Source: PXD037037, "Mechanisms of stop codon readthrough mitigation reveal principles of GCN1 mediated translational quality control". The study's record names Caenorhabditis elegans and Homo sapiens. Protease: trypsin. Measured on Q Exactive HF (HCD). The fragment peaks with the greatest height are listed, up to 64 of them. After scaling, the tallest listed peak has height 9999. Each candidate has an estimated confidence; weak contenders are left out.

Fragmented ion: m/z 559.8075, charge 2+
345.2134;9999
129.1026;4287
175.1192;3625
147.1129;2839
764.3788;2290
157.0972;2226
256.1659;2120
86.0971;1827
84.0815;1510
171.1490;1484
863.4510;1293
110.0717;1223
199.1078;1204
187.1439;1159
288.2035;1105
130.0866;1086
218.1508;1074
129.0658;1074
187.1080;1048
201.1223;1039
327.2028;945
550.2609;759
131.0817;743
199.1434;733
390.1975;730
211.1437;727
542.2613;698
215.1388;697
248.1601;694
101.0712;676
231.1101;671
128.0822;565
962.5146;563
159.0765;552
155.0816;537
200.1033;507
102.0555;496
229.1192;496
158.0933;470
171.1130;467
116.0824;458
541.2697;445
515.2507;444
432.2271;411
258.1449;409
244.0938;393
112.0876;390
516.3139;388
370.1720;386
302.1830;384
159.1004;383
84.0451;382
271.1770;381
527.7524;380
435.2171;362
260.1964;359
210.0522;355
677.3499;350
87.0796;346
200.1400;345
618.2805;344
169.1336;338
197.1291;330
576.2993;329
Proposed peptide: GVVVSTK(+58.01)NEK
Estimated confidence: 75%
Competing matches: another sequence or form (25%)
Measured neutral mass: 1117.600 Da
Assignments:
84.0451,imm E-H2O
84.0815,imm K-NH3
102.0555,imm E
129.1026,a(2)
130.0866,y(1)-NH3
147.1129,y(1)
157.0972,b(2)
256.1659,b(3)
258.1449,y(2)-H2O
390.1975,y(3)
432.2271,y(7)(2+)
576.2993,y(4)
677.3499,y(5)
764.3788,y(6)
863.4510,y(7)
962.5146,y(8)